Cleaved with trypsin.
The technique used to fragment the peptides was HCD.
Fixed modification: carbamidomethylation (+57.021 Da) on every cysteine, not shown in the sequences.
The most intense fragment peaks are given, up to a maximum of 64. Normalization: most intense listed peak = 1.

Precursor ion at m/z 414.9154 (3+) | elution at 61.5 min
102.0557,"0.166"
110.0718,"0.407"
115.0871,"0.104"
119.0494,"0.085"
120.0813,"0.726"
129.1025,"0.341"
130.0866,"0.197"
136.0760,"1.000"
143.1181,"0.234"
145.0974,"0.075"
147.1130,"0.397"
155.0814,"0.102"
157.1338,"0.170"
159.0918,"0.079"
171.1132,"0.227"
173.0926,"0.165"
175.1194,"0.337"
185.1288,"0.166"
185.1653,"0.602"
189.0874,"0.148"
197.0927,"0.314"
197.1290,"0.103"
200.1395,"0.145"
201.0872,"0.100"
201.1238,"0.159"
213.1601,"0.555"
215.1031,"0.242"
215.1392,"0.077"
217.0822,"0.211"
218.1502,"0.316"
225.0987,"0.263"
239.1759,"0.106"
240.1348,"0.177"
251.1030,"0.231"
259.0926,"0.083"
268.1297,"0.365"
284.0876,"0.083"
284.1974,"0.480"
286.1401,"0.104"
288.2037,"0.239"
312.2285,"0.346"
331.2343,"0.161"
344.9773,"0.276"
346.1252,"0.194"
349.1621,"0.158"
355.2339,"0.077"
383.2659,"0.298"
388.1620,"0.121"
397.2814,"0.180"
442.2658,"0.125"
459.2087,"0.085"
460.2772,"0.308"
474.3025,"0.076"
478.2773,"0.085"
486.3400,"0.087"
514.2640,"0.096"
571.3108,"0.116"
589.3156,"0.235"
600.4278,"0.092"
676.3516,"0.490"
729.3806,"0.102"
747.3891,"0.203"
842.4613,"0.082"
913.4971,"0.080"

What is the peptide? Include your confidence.
VLVALASEELAK
Posterior probability: 0.99

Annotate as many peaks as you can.
a2 185.1653, b2 213.1601, y6 676.3516, int(LVA) 284.1974, y1 147.1130, b3 312.2285, y1-H2O 129.1025, y2 218.1502, y4 460.2772, b4 383.2659, y5 589.3156, y7 747.3891, y1-NH3 130.0866, int(SEE) 346.1252, int(LVAL) 397.2814, imm(E) 102.0557, y3 331.2343, y2-NH3 201.1238, y2-H2O 200.1395, y4-H2O 442.2658, y5-H2O 571.3108, y7-H2O 729.3806, int(SEEL) 459.2087, y8-H2O 842.4613, y9-H2O 913.4971, int(VALA) 355.2339